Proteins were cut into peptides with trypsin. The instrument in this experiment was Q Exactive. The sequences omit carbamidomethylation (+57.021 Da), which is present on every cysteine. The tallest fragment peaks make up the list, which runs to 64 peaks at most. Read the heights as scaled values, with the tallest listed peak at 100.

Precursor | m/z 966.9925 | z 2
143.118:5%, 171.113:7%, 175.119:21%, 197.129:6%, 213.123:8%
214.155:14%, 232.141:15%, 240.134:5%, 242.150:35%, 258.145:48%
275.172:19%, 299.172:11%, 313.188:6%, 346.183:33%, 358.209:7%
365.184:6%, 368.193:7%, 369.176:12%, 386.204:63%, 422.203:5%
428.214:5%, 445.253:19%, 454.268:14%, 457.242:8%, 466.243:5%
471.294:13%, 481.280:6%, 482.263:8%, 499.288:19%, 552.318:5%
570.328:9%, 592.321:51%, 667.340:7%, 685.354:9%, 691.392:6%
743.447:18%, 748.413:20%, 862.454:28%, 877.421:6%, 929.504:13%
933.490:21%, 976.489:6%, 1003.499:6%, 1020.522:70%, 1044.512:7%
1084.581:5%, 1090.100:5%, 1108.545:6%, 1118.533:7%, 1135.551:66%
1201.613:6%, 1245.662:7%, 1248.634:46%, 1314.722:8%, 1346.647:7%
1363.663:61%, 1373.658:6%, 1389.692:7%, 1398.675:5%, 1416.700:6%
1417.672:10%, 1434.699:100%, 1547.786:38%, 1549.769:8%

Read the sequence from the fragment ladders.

The precursor m/z of 966.9925 at charge 2+ translates to a neutral mass of 1931.970 Da.

y series, C-terminal end first, starting from the mass of water plus a proton (19.018):
y1 175.119: +156.101 = R
y2 232.141: +57.022 = G
y3 346.183: +114.042 = N
y4 445.253: +99.070 = V
y5 592.321: +147.068 = F
y6 691.392: +99.071 = V
y7 748.413: +57.021 = G
y8 862.454: +114.041 = N
y9 933.490: +71.036 = A
y10 1020.522: +87.032 = S
y11 1135.551: +115.029 = D
y12 1248.634: +113.083 = L/I
y13 1363.663: +115.029 = D
y14 1434.699: +71.036 = A
y15 1547.786: +113.087 = L/I
Delta mass, final y ion to intact peptide (MH+): 385.19 = an open gap

For the b series, read from the N-terminus and start from a proton (1.007):
b? 258.145: +257.138 = possibly E + K, or R + T
b? 386.204: +128.059 = Q
b? 499.288: +113.084 = L/I
b? 570.328: +71.040 = A
b? 685.354: +115.026 = D

These steps get as far as <257.138>QLADLDSANGVFVNGR, leaving the gaps open. L = Leu or Ile.

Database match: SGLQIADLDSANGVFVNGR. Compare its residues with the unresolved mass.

The gap of 257.138 is SGL, calculated 257.138.
Peptide mass: 1931.970 Da (calculated).

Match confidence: 99%
Peak assignments:
- 143.118: GL-CO internal
- 171.113: GL internal
- 175.119: y1+
- 214.155: LQ-CO internal
- 232.141: y2+
- 240.134: b3-H2O+
- 242.150: LQ internal
- 258.145: b3+
- 299.172: GLQ internal
- 313.188: QIA internal
- 346.183: y3+
- 358.209: a4+
- 368.193: b4-H2O+
- 369.176: b4-NH3+
- 386.204: b4+
- 428.214: QIAD internal
- 445.253: y4+
- 471.294: a5+
- 481.280: b5-H2O+
- 482.263: b5-NH3+
- 499.288: b5+
- 552.318: b6-H2O+
- 570.328: b6+
- 592.321: y5+
- 667.340: b7-H2O+
- 685.354: b7+
- 691.392: y6+
- 748.413: y7+
- 862.454: y8+
- 933.490: y9+
- 1003.499: y10-NH3+
- 1020.522: y10+
- 1118.533: y11-NH3+
- 1135.551: y11+
- 1248.634: y12+
- 1346.647: y13-NH3+
- 1363.663: y13+
- 1416.700: y14-H2O+
- 1417.672: y14-NH3+
- 1434.699: y14+
- 1547.786: y15+